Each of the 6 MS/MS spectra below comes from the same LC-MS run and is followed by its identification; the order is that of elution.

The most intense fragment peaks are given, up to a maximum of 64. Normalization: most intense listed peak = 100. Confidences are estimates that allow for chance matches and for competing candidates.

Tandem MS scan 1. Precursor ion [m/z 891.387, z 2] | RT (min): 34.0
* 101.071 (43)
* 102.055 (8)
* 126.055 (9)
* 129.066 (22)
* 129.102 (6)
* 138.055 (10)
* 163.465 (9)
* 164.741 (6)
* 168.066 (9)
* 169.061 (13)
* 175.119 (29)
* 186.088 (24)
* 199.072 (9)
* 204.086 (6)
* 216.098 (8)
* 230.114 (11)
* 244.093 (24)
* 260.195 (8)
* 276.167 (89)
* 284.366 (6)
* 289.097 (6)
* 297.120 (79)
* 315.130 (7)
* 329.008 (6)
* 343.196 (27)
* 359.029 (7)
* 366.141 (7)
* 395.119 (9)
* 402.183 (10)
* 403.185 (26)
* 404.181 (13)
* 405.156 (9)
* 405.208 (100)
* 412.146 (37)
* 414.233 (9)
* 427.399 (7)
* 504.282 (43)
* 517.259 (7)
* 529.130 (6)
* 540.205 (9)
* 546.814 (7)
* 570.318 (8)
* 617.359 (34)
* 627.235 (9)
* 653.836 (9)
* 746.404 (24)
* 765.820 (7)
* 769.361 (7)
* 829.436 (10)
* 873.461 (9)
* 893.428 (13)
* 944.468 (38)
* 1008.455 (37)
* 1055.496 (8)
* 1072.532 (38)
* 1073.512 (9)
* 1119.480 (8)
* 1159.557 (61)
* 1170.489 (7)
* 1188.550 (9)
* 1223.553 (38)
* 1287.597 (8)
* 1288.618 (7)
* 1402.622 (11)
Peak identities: 175.119 y1 | 276.167 y2 | 405.208 y3 | 504.282 y4 | 617.359 y5 | 746.404 y6 | 1008.455 y8 | 1223.553 y10 | 315.130 b3 | 829.436 y7-CH4SO | 944.468 y8-CH4SO | 1072.532 y9-CH4SO | 1159.557 y10-CH4SO | 169.061 b2-H2O | 297.120 b3-H2O | 412.146 b4-H2O | 540.205 b5-H2O | 627.235 b6-H2O | 102.055 a1 | 186.088 int(GQ) | 216.098 int(QS) | 244.093 int(QD) | 101.071 immonium Q
Match: EGQDQSQDM(ox)ELVETR via the M+1 peak
Confidence: 0.99
Modified residues: oxidation on M9; Elemental formula: C69H113N21O32S; Monoisotopic mass: 1779.7581 Da; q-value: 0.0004

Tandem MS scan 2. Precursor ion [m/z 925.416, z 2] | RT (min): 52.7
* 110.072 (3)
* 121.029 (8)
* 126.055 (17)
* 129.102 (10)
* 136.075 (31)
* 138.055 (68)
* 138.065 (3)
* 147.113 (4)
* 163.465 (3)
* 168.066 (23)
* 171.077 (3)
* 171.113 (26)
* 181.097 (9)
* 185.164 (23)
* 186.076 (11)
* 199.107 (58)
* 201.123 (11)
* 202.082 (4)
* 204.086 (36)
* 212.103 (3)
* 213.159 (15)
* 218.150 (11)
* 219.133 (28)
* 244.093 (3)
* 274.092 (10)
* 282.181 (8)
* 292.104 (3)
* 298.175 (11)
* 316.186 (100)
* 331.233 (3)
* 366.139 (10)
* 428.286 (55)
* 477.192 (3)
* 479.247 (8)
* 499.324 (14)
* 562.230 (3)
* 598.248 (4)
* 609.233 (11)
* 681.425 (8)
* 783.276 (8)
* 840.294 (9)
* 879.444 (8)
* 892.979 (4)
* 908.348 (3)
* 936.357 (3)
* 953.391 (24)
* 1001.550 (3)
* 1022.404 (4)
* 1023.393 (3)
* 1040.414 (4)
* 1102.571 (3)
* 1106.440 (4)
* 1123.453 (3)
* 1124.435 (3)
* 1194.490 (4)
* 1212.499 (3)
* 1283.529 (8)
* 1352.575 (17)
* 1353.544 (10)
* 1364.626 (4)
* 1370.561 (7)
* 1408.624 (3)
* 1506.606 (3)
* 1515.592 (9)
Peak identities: 219.133 y2 | 316.186 y3 | 479.247 y4 | 244.093 b2 | 609.233 b5 | 783.276 b6 | 840.294 b7 | 953.391 b8 | 477.192 b8++ | 1040.414 b9 | 1212.499 b11 | 1283.529 b12 | 1370.561 b13 | 201.123 y2-H2O | 298.175 y3-H2O | 936.357 b8-NH3 | 1022.404 b9-H2O | 1023.393 b9-NH3 | 1123.453 b10-H2O | 1124.435 b10-NH3 | 562.230 b10-H2O++ | 1194.490 b11-H2O | 598.248 b11-NH3++ | 1352.575 b13-H2O | 1353.544 b13-NH3 | 1515.592 b14-H2O | 110.072 immonium H | 136.075 immonium Y
Match: DQNNHC[+71.0371]GISTAASYPTV via the M+1 peak
Confidence: 0.90

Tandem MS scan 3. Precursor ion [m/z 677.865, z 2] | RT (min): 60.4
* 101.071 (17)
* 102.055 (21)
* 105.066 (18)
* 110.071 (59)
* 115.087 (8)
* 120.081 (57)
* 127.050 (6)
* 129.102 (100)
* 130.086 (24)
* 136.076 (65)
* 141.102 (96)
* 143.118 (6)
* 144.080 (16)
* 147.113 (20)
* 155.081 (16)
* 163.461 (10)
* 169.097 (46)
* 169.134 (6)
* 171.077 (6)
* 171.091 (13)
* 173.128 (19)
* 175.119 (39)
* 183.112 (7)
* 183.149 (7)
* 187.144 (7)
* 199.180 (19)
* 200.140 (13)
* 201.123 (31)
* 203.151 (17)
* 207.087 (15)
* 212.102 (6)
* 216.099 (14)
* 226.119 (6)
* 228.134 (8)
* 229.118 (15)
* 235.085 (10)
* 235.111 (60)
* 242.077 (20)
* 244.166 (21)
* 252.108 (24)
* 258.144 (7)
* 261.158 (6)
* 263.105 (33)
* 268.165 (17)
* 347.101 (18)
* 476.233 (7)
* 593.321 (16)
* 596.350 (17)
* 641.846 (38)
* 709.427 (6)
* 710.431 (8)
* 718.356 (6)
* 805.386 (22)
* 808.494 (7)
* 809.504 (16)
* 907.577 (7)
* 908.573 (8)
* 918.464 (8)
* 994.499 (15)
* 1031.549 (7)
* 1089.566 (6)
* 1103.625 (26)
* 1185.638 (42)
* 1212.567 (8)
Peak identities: 147.113 y1 | 476.233 y4 | 718.356 y6 | 805.386 y7 | 918.464 y8 | 1031.549 y9 | 1185.638 y11 | 593.321 y11++ | 641.846 y12++ | 169.097 b2 | 129.102 y1-H2O | 130.086 y1-NH3 | 258.144 y2-H2O | 141.102 a2 | 268.165 int(PGL) | 102.055 immonium E
Match: APPGLLSLEAEEK via the M+1 peak
Confidence: 0.99
Modified residues: none; Elemental formula: C60H100N14O21; Monoisotopic mass: 1352.7187 Da; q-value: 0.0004

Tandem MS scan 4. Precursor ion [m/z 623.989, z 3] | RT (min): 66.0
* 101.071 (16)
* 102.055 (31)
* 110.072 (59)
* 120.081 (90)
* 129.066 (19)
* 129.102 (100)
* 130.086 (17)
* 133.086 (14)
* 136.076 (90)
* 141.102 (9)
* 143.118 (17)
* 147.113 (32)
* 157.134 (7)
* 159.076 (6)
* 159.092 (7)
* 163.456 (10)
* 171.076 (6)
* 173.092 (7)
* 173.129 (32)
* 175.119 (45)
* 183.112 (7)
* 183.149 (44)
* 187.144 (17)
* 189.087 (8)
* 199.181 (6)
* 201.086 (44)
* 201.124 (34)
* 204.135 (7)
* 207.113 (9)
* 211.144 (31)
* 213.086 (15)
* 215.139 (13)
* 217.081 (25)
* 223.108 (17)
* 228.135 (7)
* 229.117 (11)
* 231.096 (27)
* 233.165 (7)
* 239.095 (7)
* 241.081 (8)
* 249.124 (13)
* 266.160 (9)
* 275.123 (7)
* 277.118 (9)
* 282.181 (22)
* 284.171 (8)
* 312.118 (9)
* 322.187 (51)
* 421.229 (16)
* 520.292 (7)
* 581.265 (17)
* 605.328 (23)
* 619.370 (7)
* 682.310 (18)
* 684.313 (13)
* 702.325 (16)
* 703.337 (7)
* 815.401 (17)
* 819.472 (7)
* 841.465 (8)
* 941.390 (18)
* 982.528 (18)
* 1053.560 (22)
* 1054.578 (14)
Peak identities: 147.113 y1 | 284.171 y2 | 421.229 y3 | 520.292 y4 | 619.370 y5 | 819.472 y7 | 982.528 y8 | 129.102 y1-H2O | 130.086 y1-NH3 | 266.160 y2-H2O | 241.081 b2-H2O | 312.118 b3-H2O | 102.055 a1 | 231.096 a2 | 282.181 int(PIA) | 110.072 immonium H | 120.081 immonium F | 136.076 immonium Y
Match: EEAEFPIAYSIVVHHK via the M+1 peak
Confidence: 0.90
Modified residues: none; Elemental formula: C87H129N21O25; Monoisotopic mass: 1867.9468 Da; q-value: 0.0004

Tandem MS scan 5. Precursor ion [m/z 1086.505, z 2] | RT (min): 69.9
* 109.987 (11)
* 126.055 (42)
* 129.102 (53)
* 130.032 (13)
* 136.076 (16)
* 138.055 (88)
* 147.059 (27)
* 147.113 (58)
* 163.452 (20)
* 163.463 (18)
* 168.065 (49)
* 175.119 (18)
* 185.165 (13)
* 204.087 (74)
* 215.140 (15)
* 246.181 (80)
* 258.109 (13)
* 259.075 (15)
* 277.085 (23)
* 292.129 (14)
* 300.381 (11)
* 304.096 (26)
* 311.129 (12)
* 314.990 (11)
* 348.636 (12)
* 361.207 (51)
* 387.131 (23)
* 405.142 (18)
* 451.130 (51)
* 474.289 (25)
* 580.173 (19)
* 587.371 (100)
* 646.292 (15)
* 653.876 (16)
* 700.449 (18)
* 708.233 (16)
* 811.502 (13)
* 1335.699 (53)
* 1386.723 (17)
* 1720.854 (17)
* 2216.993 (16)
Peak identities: 147.113 y1 | 246.181 y2 | 361.207 y3 | 474.289 y4 | 587.371 y5 | 700.449 y6 | 1335.699 y11 | 1720.854 y14 | 304.096 b2 | 451.130 b3 | 580.173 b4 | 708.233 b5 | 129.102 y1-H2O | 811.502 y7-NH3 | 387.131 b3-CH4SO | 147.059 a1 | 258.109 int(EQ) | 259.075 int(EM[+15.9949]-H2O) | 277.085 int(EM[+15.9949]) | 292.129 int(YQ) | 405.142 int(M[+15.9949]EQ) | 136.076 immonium Y
Match: C[+71.0371]EM[+15.9949]EQQSQEYQILLDVK via the M+1 peak
Confidence: 0.90

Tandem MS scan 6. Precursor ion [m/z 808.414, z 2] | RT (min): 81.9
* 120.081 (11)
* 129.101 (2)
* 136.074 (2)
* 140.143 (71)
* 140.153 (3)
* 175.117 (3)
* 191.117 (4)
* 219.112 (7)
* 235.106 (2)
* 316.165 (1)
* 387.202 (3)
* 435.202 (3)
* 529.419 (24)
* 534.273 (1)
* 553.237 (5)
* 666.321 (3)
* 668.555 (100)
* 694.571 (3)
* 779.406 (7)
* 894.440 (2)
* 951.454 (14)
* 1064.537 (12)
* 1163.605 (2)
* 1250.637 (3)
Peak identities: 175.117 y1 | 553.237 y5 | 666.321 y6 | 779.406 y7 | 894.440 y8 | 951.454 y9 | 1064.537 y10 | 1163.605 y11 | 1250.637 y12 | 219.112 b2 | 435.202 b4-H2O | 534.273 b5-H2O | 191.117 a2 | 120.081 immonium F
Match: AFFSVLGDLLGSAM(diox)R
Confidence: 0.85
Modified residues: dioxidation on M14; Elemental formula: C72H114N18O22S; Monoisotopic mass: 1614.8076 Da; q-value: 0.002

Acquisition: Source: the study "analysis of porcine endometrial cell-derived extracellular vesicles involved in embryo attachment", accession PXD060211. Taxonomy: Sus scrofa domesticus. Proteolysis was carried out with trypsin. The experiment used Q Exactive as its mass spectrometer.